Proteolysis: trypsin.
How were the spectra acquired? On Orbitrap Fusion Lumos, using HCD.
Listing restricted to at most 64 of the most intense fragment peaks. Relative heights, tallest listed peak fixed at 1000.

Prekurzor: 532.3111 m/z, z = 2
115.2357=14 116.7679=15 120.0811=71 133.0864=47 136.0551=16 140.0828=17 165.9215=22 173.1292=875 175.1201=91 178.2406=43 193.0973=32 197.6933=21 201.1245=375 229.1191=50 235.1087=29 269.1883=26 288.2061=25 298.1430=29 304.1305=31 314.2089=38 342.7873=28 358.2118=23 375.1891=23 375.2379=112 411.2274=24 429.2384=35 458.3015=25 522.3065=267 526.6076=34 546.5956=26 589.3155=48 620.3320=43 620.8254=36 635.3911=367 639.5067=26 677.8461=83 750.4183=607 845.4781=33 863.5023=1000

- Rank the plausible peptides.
  #1 SILN[+0.9840]LFSLR (confidence 99%)

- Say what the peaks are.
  [(175.12, "y1"), (288.21, "y2"), (375.24, "y3"), (522.31, "y4"), (635.39, "y5"), (750.42, "y6"), (863.50, "y7"), (201.12, "b2"), (314.21, "b3"), (429.24, "b4"), (358.21, "y3-NH3"), (411.23, "b4-H2O"), (173.13, "a2"), (229.12, "internal-LN[+0.9840]"), (235.11, "internal-FS"), (120.08, "Imm-F")]

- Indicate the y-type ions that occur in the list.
  y1, y2, y3, y4, y5, y6 and y7.

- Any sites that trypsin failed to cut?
  No.

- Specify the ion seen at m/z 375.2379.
  The peak at m/z 375.2379 is the ion y3, which here means the last 3 residues (SLR), charge 1+.